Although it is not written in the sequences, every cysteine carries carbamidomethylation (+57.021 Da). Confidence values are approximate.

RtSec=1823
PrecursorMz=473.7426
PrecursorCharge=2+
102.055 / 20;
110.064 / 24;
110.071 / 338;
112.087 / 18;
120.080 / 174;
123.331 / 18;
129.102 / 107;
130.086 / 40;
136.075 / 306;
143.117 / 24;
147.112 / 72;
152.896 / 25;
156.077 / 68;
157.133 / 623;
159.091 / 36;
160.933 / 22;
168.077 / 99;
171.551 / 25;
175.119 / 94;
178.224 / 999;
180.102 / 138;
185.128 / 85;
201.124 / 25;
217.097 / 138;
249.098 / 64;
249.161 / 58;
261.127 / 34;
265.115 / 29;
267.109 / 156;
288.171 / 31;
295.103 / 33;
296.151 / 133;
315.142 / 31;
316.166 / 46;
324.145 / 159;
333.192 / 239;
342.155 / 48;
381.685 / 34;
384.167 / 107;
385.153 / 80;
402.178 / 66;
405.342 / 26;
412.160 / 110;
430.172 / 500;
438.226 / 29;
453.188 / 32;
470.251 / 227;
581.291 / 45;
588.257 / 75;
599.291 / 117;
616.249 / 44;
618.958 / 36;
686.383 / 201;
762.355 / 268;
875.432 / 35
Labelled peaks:
y1 +K 147.11
y2 +W 333.19
y3 +H 470.25
y4 +E 599.29
y5 +Y 762.36
y5++ 381.69
y6 +L 875.43
y6++ 438.23
b2 +AL 185.13
y1-H2O 129.10
y1-NH3 130.09
y2-NH3 316.17
y4-H2O 581.29
a2 157.13
int(YEH-H2O) 412.16
int(YEH) 430.17
int(EHW) 453.19
int(YEHW) 616.25
imm(E) 102.06
imm(H) 110.07
imm(Y) 136.08
imm(W) 159.09
Rank 1: ALYEHWK, 0.99
Mods: none; Formula: C46H63N11O11; Precursor error: -0.2 ppm; Intensity explained: 51%; Bonds covered: 6 of 6; Neutral mass: 945.471 Da; Residues the ladder does not order: none

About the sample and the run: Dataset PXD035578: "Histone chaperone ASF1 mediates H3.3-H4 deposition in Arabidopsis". Species: Arabidopsis thaliana. Sample conditions: strain: Col-0; method: IP-MS, 140 min gradient, Orbitrap. The sample was digested using trypsin. For these spectra the fragmentation method was HCD.